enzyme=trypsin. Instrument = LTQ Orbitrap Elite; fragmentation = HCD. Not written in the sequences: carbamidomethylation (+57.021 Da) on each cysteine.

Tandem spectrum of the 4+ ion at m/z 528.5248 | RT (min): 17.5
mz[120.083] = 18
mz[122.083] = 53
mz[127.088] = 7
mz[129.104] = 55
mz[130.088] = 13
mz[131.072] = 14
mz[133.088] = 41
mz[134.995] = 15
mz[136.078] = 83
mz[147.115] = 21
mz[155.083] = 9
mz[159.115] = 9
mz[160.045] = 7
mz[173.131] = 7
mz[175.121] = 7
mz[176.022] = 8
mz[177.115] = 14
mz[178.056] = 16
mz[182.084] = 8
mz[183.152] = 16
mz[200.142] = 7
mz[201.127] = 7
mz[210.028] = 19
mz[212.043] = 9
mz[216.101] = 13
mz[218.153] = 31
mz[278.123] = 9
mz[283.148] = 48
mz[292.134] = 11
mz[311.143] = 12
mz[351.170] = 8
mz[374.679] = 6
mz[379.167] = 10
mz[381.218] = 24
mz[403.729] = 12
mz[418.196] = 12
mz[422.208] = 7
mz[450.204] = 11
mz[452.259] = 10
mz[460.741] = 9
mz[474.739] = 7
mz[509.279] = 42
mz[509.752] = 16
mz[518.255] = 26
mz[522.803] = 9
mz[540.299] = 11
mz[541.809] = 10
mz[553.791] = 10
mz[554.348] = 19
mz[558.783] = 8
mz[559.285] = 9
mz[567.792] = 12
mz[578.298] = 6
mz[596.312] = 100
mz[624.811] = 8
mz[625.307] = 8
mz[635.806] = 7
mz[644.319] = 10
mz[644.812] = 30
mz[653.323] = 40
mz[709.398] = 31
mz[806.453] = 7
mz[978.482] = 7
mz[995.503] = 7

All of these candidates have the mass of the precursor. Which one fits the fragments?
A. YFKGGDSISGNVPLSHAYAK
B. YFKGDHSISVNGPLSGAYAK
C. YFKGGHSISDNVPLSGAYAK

The answer is B.

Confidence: good, 90%
What each peak is: y(6) 596.312, Y immonium 136.078, y(1)-H2O 129.104, a(2) 283.148, y(5) 509.279, b(12)++ 653.323, y(2) 218.153, y(7) 709.398, b(12)-NH3++ 644.812, b(9)++ 518.255, y(3) 381.218, y(1) 147.115, F immonium 120.083, int(SGA) 216.101, y(1)-NH3 130.088, b(2) 311.143, b(10)++ 567.792, b(7)++ 418.196, y(8)++ 403.729, int(GAY) 292.134, y(4) 452.259, b(12)-H2O++ 644.319, int(SGAY) 379.167, int(GP) 155.083, b(10)-H2O++ iso1 559.285, b(10)-H2O++ 558.783, b(11)++ iso1 625.307, b(11)++ 624.811, y(2)-H2O 200.142, y(2)-NH3 201.127, y(8) 806.453, b(8)++ 474.739, int(GP-CO) 127.088, b(6)++ 374.679, y(6)-H2O 578.298